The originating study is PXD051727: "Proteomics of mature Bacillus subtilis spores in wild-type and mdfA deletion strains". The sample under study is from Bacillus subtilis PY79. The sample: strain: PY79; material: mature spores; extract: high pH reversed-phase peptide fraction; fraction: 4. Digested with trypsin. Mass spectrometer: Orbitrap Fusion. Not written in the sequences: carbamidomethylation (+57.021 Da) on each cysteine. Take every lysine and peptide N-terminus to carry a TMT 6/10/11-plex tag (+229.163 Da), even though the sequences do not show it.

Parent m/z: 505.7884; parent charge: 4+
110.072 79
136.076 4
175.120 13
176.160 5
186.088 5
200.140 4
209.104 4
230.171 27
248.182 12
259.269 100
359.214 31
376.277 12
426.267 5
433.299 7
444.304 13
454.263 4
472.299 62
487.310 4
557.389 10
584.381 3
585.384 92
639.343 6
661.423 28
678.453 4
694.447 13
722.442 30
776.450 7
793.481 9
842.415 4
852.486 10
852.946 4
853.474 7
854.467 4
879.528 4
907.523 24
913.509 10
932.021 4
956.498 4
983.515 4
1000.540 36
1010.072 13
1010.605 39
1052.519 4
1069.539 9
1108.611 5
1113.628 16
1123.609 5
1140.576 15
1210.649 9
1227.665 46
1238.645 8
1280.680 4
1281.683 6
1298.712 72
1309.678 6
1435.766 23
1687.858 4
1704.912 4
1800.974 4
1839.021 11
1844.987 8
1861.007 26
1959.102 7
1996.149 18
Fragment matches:
ion	m/z
y(1)	175.120
y(3)	661.423
y(4)	776.450
y(5)	913.509
y(6)	1000.540
y(7)	1113.628
y(8)	1227.665
y(9)	1298.712
y(10)	1435.766
b(1)	359.214
b(2)	472.299
b(3)	585.384
b(4)	722.442
b(5)	793.481
b(6)	907.523
b(6)++	454.263
y(6)-NH3	983.515
y(8)-NH3	1210.649
y(9)-NH3	1281.683
a(2)	444.304
a(3)	557.389
a(4)	694.447
a(6)	879.528
int. AN	186.088
int. HA	209.104
int. KE	487.310
immonium H	110.072
intact tag	230.171
Best hit: EILHANISHDKER
Confidence: 0.99
Competing matches: none close
Error: -1.1 ppm | Intensity explained: 64% | From protein: Transcription-repair-coupling factor (mfd, P37474) | Residues: 261-273 | Neutral mass: 2019.124 Da